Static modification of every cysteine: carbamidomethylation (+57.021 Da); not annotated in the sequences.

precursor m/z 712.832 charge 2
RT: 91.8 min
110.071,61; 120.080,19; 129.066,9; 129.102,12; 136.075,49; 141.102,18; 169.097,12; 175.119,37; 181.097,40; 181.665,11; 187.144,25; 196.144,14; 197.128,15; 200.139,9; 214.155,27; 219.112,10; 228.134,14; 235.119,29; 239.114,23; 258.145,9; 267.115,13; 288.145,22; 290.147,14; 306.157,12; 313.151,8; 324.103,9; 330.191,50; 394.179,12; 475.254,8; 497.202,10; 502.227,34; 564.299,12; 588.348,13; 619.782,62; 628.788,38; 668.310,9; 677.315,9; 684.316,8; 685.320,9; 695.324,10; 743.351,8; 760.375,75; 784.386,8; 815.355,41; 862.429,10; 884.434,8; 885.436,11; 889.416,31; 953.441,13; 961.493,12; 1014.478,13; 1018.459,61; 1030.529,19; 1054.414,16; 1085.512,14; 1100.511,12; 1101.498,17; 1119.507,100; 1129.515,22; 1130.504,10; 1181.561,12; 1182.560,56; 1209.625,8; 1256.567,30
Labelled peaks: 110.071 immonium H; 141.102 a2; 169.097 b2; 175.119 y1; 235.119 int. PH; 239.114 int. HT; 288.145 b3-H2O; 306.157 b3; 313.151 int. PTN; 497.202 int. HTEE; 619.782 y10-H2O++; 628.788 y10++; 668.310 y11-H2O++; 677.315 y11++; 743.351 y6-NH3; 760.375 y6; 889.416 y7; 1018.459 y8; 1101.498 y9-H2O; 1119.507 y9; 1256.567 y10
Leading candidate: APHTEEPTNWSR
Certainty: 0.99
Alternative assignments: none
Intensity explained: 48%; Cleavages seen: 7 of 11; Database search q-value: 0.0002; Protein match: RNA polymerase-binding transcription factor CarD (carD, P9WJG3); Residues: 76-87; Precursor neutral mass: 1423.649 Da

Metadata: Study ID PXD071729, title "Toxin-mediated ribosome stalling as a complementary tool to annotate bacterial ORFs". Sample species: Mycobacterium tuberculosis H37Rv. The digest was prepared with trypsin. The data come from Orbitrap Eclipse.